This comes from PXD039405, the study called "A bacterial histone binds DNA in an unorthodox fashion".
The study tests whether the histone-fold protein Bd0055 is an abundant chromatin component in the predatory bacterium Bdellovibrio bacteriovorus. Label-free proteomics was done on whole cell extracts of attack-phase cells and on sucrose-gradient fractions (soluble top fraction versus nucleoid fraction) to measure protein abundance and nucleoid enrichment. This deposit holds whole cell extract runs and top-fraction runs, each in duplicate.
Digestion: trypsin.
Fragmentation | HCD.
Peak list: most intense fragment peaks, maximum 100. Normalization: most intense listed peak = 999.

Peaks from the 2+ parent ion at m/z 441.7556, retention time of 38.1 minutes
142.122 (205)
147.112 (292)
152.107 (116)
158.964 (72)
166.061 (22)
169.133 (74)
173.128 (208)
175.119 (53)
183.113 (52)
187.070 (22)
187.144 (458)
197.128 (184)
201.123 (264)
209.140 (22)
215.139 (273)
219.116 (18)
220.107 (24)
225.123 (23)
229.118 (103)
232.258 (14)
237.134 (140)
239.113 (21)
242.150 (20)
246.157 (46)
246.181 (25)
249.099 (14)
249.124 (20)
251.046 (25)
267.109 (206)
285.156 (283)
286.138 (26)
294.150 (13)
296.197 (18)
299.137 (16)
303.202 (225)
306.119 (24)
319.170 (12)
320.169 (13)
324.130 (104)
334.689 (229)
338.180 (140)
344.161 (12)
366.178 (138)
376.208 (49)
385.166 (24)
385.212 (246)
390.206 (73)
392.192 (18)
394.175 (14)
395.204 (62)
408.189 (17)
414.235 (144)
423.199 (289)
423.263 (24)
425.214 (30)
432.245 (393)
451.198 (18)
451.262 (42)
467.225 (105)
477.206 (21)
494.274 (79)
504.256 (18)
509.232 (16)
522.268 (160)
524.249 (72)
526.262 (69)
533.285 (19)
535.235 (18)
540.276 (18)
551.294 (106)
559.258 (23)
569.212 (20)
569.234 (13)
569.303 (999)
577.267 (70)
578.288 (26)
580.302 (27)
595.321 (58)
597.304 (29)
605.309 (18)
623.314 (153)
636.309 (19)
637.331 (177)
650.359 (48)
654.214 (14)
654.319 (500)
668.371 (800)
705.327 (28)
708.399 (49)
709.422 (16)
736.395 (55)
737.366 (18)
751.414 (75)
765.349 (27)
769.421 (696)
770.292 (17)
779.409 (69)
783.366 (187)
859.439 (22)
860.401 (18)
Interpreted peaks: y1 +K 147.112; y2 +V 246.181; y3 +G 303.202; y4 +E 432.245; y5 +H 569.303; y5(2+) 285.156; y6 +V 668.371; y6(2+) 334.689; y7 +T 769.421; y7(2+) 385.212; b2 +LT 215.139; b4 +VH 451.262; b5 +E 580.302; b6 +G 637.331; b6(2+) 319.170; b7 +V 736.395; y4-18 414.235; y5-18 551.294; y6-18 650.359; y7-18 751.414; y7-18(2+) 376.208; b2-18 197.128; b3-18 296.197; a2 187.144; a7 708.399; int TV-28 173.128; int TV-18 183.113; int EG 187.070; int TV 201.123; int VH-28 209.140; int VH 237.134; int HE-28 239.113; int HE-18 249.099; int HE 267.109; int EGV 286.138; int HEG-18 306.119; int TVH-18 320.169; int HEG 324.130; int TVH 338.180; int VHE 366.178; int VHEG 423.199; int TVHE 467.225
Suggested sequence: LTVHEGVK (confidence 99%)
Chemical formula: C39H67N11O12
Monoisotopic mass: 881.4971 Da
Error: -0.5 ppm
Explained intensity: 72%
Cleavages seen: 7 of 7
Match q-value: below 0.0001
From protein: Lysine--tRNA ligase (lysS, Q6MKP9)
Taxon: Bdellovibrio bacteriovorus
Measured neutral mass: 881.497 Da